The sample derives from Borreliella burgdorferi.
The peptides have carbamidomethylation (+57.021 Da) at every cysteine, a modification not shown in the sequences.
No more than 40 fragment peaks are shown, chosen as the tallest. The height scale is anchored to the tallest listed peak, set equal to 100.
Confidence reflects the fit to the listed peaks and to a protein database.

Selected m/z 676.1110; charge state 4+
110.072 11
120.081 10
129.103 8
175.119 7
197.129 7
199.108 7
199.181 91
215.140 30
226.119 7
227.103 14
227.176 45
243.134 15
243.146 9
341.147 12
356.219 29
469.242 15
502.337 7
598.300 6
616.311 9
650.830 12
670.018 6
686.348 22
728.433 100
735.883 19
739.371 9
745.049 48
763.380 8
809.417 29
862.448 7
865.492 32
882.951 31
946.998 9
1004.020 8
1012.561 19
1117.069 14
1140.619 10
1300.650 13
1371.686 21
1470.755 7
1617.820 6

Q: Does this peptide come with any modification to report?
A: No modification to report.

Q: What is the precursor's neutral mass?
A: 2700.415 Da, which is the difference m/z − 1.00728 multiplied by 4.

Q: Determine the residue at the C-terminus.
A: Arginine, written R.

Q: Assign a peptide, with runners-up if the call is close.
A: LIEIPENKFFVACQFHPELITR - 99%

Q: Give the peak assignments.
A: [(110.072, "Imm-H"), (120.081, "Imm-F"), (175.119, "y1"), (197.129, "internal-IT-H2O"), (199.108, "internal-PE-CO"), (199.181, "a2"), (215.140, "internal-IT"), (227.103, "internal-PE"), (227.176, "b2"), (243.134, "internal-IE"), (243.146, "internal-NK"), (341.147, "internal-PEN"), (356.219, "b3"), (469.242, "internal-PENK"), (502.337, "y4"), (616.311, "internal-PENKF"), (650.830, "y10++"), (686.348, "y11++"), (728.433, "y6"), (735.883, "y12++"), (745.049, "y18+++"), (763.380, "internal-PENKFF"), (865.492, "y7"), (882.951, "y14++"), (946.998, "y15++"), (1004.020, "y16++"), (1012.561, "y8"), (1117.069, "y18++"), (1140.619, "y9"), (1300.650, "y10"), (1371.686, "y11"), (1470.755, "y12"), (1617.820, "y13")]